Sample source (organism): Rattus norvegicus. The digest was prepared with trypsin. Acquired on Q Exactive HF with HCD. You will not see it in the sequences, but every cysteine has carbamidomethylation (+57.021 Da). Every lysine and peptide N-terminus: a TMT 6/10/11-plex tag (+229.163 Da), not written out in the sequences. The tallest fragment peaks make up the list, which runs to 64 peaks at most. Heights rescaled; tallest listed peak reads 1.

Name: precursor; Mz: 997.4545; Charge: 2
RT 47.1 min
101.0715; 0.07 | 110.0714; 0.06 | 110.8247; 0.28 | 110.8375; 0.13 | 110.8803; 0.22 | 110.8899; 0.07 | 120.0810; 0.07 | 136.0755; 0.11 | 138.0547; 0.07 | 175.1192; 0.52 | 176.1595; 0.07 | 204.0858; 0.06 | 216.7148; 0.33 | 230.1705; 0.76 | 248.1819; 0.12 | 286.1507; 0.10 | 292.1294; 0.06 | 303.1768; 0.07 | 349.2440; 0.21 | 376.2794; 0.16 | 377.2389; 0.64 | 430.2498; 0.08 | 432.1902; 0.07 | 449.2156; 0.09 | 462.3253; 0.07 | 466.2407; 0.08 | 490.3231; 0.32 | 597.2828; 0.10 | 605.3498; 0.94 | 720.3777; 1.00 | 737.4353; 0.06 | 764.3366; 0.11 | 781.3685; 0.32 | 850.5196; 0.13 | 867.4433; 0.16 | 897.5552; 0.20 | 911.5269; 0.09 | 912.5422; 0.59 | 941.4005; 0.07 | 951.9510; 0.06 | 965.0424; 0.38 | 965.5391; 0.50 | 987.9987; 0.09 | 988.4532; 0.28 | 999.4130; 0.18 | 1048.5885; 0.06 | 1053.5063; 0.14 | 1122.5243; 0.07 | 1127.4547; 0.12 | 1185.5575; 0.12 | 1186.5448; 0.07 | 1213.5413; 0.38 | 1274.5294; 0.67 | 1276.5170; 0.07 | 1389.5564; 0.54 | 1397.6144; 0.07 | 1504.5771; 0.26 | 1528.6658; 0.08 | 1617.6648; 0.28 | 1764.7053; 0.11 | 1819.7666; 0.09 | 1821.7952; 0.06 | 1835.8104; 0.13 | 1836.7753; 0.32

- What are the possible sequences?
  FLDDFEGCPSMYQR
Certainty: high, 99%

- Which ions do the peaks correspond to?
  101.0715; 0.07 [imm(Q)] | 110.0714; 0.06 [unknown] | 110.8247; 0.28 [unknown] | 110.8375; 0.13 [unknown] | 110.8803; 0.22 [unknown] | 110.8899; 0.07 [unknown] | 120.0810; 0.07 [imm(F)] | 136.0755; 0.11 [imm(Y)] | 138.0547; 0.07 [unknown] | 175.1192; 0.52 [y1] | 176.1595; 0.07 [unknown] | 204.0858; 0.06 [unknown] | 216.7148; 0.33 [unknown] | 230.1705; 0.76 [whole tag] | 248.1819; 0.12 [unknown] | 286.1507; 0.10 [y2-NH3] | 292.1294; 0.06 [int YQ] | 303.1768; 0.07 [y2] | 349.2440; 0.21 [a1] | 376.2794; 0.16 [unknown] | 377.2389; 0.64 [b1] | 430.2498; 0.08 [unknown] | 432.1902; 0.07 [unknown] | 449.2156; 0.09 [y3-NH3] | 462.3253; 0.07 [a2] | 466.2407; 0.08 [y3] | 490.3231; 0.32 [b2] | 597.2828; 0.10 [y4] | 605.3498; 0.94 [b3] | 720.3777; 1.00 [b4] | 737.4353; 0.06 [unknown] | 764.3366; 0.11 [y6-NH3] | 781.3685; 0.32 [y6] | 850.5196; 0.13 [unknown] | 867.4433; 0.16 [b5] | 897.5552; 0.20 [unknown] | 911.5269; 0.09 [unknown] | 912.5422; 0.59 [unknown] | 941.4005; 0.07 [y7] | 951.9510; 0.06 [unknown] | 965.0424; 0.38 [unknown] | 965.5391; 0.50 [unknown] | 987.9987; 0.09 [unknown] | 988.4532; 0.28 [p-H2O²⁺] | 999.4130; 0.18 [unknown] | 1048.5885; 0.06 [unknown] | 1053.5063; 0.14 [b7] | 1122.5243; 0.07 [unknown] | 1127.4547; 0.12 [y9] | 1185.5575; 0.12 [unknown] | 1186.5448; 0.07 [unknown] | 1213.5413; 0.38 [b8] | 1274.5294; 0.67 [y10] | 1276.5170; 0.07 [unknown] | 1389.5564; 0.54 [y11] | 1397.6144; 0.07 [b10] | 1504.5771; 0.26 [y12] | 1528.6658; 0.08 [b11] | 1617.6648; 0.28 [y13] | 1764.7053; 0.11 [unknown] | 1819.7666; 0.09 [unknown] | 1821.7952; 0.06 [unknown] | 1835.8104; 0.13 [unknown] | 1836.7753; 0.32 [unknown]

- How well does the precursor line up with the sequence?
  The deviation from the calculated m/z of 997.4529 is +1.6 ppm.

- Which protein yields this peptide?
  Gamma-glutamylaminecyclotransferase (Ggact, Q4KM86), residues 77 to 90.

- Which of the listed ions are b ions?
  b1, b2, b3, b4, b5, b7, b8, b10 and b11.